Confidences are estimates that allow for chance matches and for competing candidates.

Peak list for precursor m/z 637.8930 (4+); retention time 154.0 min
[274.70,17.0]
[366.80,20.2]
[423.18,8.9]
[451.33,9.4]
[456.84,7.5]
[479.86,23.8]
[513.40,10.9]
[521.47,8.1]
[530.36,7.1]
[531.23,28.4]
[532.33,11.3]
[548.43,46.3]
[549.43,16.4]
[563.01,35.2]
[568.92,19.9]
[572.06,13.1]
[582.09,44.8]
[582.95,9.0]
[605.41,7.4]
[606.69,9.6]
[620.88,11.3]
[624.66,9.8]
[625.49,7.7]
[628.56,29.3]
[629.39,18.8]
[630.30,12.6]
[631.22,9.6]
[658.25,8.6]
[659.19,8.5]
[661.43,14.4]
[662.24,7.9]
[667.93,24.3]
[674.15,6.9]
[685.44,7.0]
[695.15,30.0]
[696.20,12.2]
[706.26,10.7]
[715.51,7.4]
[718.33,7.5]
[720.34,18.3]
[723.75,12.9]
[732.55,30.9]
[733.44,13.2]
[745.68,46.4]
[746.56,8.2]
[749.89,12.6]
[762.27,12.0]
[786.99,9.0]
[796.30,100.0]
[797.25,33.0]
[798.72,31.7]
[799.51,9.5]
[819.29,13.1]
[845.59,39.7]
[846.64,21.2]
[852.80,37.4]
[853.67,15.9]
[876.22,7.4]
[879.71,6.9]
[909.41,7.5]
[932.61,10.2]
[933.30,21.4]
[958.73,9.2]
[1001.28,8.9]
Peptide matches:
1. [TMTpro]-INEALITTILHLLNHPK[TMTpro] (99%)
Modifications: a TMTpro tag on the N-terminus and a TMTpro tag on K17
Chemical formula: C105[13C]14H200N26[15N]4O30
Precursor mass error: +1.2 ppm
From protein: Rapamycin-insensitive companion of mTOR (RICTOR, Q6R327)
Species: Homo sapiens
Measured neutral mass: 2547.543 Da
Order not shown by the fragments: I1-E3, L13-N14
Explained peaks: y1 = 451.33; y5(2+) = 456.84; y6(2+) = 513.40; y2 = 548.43; y2 isotope = 549.43; y12(3+) = 568.92; b8-H2O(2+) = 572.06; y7(2+) = 582.09; y13(3+) = 606.69; b9-H2O(2+) = 628.56; b3 = 661.43; b3 isotope = 662.24; y3 = 685.44; y9(2+) = 695.15; b4-NH3 = 715.51; b4 = 732.55; b4 isotope = 733.44; y10(2+) = 745.68; y11(2+) = 796.30; b12(2+) = 819.29; b5 = 845.59; b5 isotope = 846.64; y12(2+) = 852.80; y13(2+) = 909.41; b14(2+) = 932.61; b6 = 958.73; b15(2+) = 1001.28

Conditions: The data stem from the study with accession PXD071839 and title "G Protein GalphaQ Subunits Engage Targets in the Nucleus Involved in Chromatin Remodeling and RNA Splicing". Organism of origin: Homo sapiens. Conditions of this sample: strain: HEK293A; material: cells; extract: streptavidin pulldown of biotinylated proteins; multiplexed conditions: Galphaq(Q209L)-TurboID, Galphaq(wild type)-TurboID, TurboID-CaaX control. The peptides come from proteins digested with trypsin. MS2 spectra: CID, acquired on Orbitrap Fusion. The fragment scans are low resolution (about ±0.5 m/z).